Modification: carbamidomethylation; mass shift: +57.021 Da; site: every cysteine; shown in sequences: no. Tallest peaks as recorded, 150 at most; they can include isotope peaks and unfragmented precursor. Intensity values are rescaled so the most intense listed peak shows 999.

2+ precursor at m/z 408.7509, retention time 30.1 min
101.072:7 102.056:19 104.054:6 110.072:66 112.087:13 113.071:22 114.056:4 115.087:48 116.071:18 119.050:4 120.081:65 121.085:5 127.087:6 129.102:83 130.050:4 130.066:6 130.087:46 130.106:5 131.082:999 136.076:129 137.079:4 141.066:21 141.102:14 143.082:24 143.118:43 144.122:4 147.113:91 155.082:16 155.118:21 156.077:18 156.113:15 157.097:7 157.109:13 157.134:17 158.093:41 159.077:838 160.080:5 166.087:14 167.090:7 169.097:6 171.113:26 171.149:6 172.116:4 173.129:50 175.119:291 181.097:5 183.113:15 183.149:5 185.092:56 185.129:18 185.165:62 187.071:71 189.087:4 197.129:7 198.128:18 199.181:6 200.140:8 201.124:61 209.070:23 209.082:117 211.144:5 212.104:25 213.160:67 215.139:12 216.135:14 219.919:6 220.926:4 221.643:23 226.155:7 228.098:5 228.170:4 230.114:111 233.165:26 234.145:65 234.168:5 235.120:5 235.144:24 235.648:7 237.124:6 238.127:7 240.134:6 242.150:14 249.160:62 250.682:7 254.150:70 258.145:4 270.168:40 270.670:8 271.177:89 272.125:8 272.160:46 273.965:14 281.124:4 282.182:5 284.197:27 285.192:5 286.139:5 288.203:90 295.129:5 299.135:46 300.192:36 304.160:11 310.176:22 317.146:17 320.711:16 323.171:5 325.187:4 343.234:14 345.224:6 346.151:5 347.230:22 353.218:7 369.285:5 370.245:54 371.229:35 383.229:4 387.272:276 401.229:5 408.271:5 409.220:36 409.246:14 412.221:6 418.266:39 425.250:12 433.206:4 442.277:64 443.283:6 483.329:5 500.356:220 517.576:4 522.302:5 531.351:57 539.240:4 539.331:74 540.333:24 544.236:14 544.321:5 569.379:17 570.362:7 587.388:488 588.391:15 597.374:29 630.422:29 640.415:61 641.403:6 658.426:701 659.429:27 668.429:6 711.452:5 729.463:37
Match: SAASIVLR
Posterior probability: 0.99
Elemental formula: C35H65N11O11 | Precursor error: +0.9 ppm | Bond coverage: 7 of 7 | Observed mass: 815.487 Da | Order not shown by the fragments: none
Assignments: 112.087 immonium R-NH3 | 115.087 int AA-CO | 131.082 a2 | 141.066 b2-H2O | 143.082 int AA | 157.109 y1-H2O | 158.093 y1-NH3 | 159.077 b2 | 160.080 b2 isotope | 173.129 int SI-CO | 175.119 y1 | 183.113 int SI-H2O | 185.165 int IV-CO | 201.124 int SI | 212.104 b3-H2O | 213.160 int IV | 230.114 b3 | 250.682 y4++ | 254.150 int ASI-H2O | 271.177 y2-NH3 | 272.160 int ASI | 282.182 int SIV-H2O | 285.192 y5-H2O++ | 288.203 y2 | 299.135 b4-H2O | 300.192 int SIV | 317.146 b4 | 320.711 y6-H2O++ | 370.245 y3-NH3 | 371.229 int ASIV | 387.272 y3 | 412.221 b5-H2O | 483.329 y4-NH3 | 500.356 y4 | 569.379 y5-H2O | 570.362 y5-NH3 | 587.388 y5 | 588.391 y5 isotope | 640.415 y6-H2O | 641.403 y6-NH3 | 658.426 y6 | 659.429 y6 isotope | 711.452 y7-H2O | 729.463 y7

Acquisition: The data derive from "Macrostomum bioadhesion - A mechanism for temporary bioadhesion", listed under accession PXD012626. Source organism: Macrostomum lignano. The sample: strain: DV1; material: tail tissue; extract: deglycosylated. enzyme=trypsin. Acquisition details: instrument Q Exactive, fragmentation HCD.